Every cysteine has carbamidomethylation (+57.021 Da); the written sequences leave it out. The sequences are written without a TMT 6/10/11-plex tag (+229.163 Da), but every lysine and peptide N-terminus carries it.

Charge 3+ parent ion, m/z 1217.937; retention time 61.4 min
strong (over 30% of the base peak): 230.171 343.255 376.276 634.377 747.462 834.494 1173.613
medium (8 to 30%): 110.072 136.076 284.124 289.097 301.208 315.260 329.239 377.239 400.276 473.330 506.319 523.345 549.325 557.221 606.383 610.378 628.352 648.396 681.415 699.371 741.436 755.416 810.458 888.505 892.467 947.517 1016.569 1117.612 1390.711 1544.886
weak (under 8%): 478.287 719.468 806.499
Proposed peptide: LYQLSPADSGEYVCQVAGSSHPEHEASFK
Confidence: confident, 99%
Mods: only the fixed ones
Molecular formula: C155[13C]8H245N39[15N]2O52S
Calculated monoisotopic mass: 3650.7717 Da
Observed mass: 3650.789 Da
Order taken from the database: P6-D8, S9-E11, Y12-H21, P22-E23
Peak labels: imm. H = 110.072; imm. Y = 136.076; cleaved tag = 230.171; PAD internal = 284.124; CQ internal = 289.097; a1 = 315.260; b1 = 343.255; y1 = 376.276; b2 = 506.319; y2 = 523.345; PADSGE internal = 557.221; a3 = 606.383; y3 = 610.378; b3 = 634.377; y4 = 681.415; a4 = 719.468; b4 = 747.462; a5 = 806.499; y5 = 810.458; b5 = 834.494; y6 = 947.517; b8 = 1117.612; y8 = 1173.613; b11 = 1390.711

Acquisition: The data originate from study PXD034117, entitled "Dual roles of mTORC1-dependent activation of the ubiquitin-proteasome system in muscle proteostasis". Derived from Mus musculus. Gastrocnemius or tibialis anterior lysed in SDC, trypsin digested, TMT 10-plex labeled, high-pH fractionated into 12 fractions; nanoLC (EASY-nLC 1000, C18, 90 min gradient) on Q Exactive HF, HCD. The sample: material: skeletal muscle. The peptides result from digestion with trypsin. The instrument in this experiment was Q Exactive HF.